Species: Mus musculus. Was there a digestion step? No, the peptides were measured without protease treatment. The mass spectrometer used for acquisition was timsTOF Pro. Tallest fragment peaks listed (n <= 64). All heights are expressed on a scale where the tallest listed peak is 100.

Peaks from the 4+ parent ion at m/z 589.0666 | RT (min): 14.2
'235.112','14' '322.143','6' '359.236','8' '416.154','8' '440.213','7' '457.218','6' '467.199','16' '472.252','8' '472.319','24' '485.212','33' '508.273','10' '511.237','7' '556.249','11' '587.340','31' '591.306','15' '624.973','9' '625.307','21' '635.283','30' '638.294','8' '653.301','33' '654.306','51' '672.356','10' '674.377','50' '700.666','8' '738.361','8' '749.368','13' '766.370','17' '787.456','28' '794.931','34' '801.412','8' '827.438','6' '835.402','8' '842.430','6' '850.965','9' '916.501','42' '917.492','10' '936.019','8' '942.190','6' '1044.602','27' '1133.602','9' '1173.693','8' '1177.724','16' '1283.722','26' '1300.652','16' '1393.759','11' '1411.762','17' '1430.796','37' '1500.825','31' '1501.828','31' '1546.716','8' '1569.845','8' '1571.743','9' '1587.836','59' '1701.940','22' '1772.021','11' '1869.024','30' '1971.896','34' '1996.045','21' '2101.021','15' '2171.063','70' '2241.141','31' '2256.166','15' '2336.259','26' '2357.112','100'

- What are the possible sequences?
  PHSYPALSAEQKKELSDIALR
Conf.: very high, 99%

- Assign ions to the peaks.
  235.112 b_2+, 322.143 b_3+, 359.236 y_3+, 457.218 a_4+, 467.199 b_4-H2O+, 472.319 y_4+, 485.212 b_4+, 587.340 y_5+, 625.307 a_6+, 635.283 b_6-H2O+, 653.301 b_6+, 674.377 y_6+, 766.370 b_7+, 787.456 y_7+, 835.402 b_8-H2O+, 850.965 y_15++, 916.501 y_8+, 1044.602 y_9+, 1283.722 y_11-NH3+, 1411.762 y_12-H2O+, 1500.825 y_13+, 1501.828 y_13+ M+1, 1569.845 y_14-H2O+, 1587.836 y_14+, 1869.024 y_17+, 2256.166 y_20+

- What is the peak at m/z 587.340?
  Ion: y_5+. m/z: 587.340. Corresponds to the last 5 residues (DIALR), charge 1+.

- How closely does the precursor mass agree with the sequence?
  The calculated value is m/z 589.0682, and the resulting error is -2.7 ppm.